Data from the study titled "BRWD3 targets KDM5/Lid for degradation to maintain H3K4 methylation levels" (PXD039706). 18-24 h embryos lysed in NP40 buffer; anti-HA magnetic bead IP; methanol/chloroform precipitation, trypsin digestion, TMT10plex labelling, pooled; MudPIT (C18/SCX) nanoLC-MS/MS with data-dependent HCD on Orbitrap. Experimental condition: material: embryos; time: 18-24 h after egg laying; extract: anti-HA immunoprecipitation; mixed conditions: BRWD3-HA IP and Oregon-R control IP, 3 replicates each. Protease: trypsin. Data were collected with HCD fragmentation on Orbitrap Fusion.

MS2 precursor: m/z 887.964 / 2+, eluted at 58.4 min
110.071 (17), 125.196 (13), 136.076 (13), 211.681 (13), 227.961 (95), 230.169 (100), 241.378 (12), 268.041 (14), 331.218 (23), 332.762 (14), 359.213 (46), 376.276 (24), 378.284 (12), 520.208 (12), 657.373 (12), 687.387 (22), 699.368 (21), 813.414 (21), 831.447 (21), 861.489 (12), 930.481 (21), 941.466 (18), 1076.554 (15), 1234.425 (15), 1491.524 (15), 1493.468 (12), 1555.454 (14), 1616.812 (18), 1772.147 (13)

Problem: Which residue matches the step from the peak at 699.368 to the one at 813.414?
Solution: The peaks are 114.046 apart, matching asparagine (N) with residue mass 114.043.

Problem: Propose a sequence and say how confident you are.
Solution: [TMT6plex]-EISQFQNC[Carbamidomethyl]YK[TMT6plex] 99%

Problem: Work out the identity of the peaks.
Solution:
230.17 whole tag
359.21 b1+
376.28 y1+
331.22 a1+
687.39 b4+
699.37 y3+
813.41 y4+
941.47 y5+
1076.55 b7+
136.08 imm Y

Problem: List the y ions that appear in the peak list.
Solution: y1, y3, y4 and y5.